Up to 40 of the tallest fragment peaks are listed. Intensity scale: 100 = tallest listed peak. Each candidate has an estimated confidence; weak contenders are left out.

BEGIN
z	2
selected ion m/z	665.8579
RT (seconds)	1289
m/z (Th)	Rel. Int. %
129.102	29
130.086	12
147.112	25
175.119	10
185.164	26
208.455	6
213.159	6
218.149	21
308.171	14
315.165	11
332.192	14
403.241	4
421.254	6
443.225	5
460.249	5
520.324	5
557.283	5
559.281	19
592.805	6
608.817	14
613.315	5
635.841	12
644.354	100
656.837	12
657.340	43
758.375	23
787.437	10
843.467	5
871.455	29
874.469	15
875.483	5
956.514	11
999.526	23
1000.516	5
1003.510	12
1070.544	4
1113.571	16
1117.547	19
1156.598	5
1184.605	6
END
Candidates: {"K(carb)RAEETLQNAK": "high"}
PTMs: carbamylation on K1
Chemical formula: C54H95N19O20
Monoisotopic mass: 1329.7001 Da
Intensity explained: 49%
Backbone bonds with an ion: 7 of 10
Stretches of unproven order: K1-R2, A3-E5
Fragment ions:
y1	147.112
y2	218.149
y3	332.192
y4	460.249
y9	1003.510
b5	657.340
b6	758.375
b7	871.455
b8	999.526
b9	1113.571
b9++	557.283
b10	1184.605
b10++	592.805
y1-H2O	129.102
y1-NH3	130.086
y3-NH3	315.165
y4-NH3	443.225
a7	843.467
a10	1156.598

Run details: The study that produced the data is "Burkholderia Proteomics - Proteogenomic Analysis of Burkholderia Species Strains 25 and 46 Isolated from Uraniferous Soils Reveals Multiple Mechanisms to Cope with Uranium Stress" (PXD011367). The sample analysed here came from Burkholderia sp. H5.7(2011). Conditions of this sample: strain: SRS-46; genome: SAMN08567954; material: cells; treatment: untreated (no uranium); dose: 0 µM uranium; time: 1 day; medium: 4 M medium with 0.04% yeast extract. The sample was digested using trypsin. Instrument = Q Exactive.